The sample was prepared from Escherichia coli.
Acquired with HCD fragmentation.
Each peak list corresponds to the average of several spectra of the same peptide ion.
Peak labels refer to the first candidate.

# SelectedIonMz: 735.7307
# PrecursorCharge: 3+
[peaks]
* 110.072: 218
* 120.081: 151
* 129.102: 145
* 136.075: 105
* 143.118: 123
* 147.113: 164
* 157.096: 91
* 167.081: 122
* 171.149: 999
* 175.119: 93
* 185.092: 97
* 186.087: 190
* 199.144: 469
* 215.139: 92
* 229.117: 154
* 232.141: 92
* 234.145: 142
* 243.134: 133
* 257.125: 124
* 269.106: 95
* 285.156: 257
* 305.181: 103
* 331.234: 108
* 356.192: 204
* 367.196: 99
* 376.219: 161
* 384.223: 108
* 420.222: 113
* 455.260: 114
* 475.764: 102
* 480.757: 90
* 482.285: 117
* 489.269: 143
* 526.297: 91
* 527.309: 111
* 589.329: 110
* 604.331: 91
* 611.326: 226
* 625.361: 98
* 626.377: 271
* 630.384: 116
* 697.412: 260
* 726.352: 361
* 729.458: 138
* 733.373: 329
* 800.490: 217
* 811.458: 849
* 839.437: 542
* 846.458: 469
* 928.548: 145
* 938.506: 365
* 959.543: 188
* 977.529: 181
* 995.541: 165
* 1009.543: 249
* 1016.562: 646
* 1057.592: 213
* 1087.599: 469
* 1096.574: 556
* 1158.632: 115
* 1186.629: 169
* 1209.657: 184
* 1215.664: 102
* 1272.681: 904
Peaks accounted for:
- 1096.574: y10+
- 839.437: y7+
- 938.506: y8+
- 726.352: y6+
- 626.377: b5+
- 697.412: b6+
- 1009.543: y9+
- 611.326: y5+
- 110.072: immonium H
- 1209.657: y11+
- 482.285: y4+
- 420.222: y7++
- 527.309: b4+
- 305.181: b5-NH3++
- 175.119: y1+
- 232.141: y2+
Assignment: RWLAVAN(deam)PSLSAVLDEHLGR
Certainty: 0.99
Could also be: none
Matched intensity: 27%; From protein: Glycogen phosphorylase (glgP, P0AC86); Position in protein: 472-491; Stretches of unproven order: R1-A4, N7-S9, H17-L18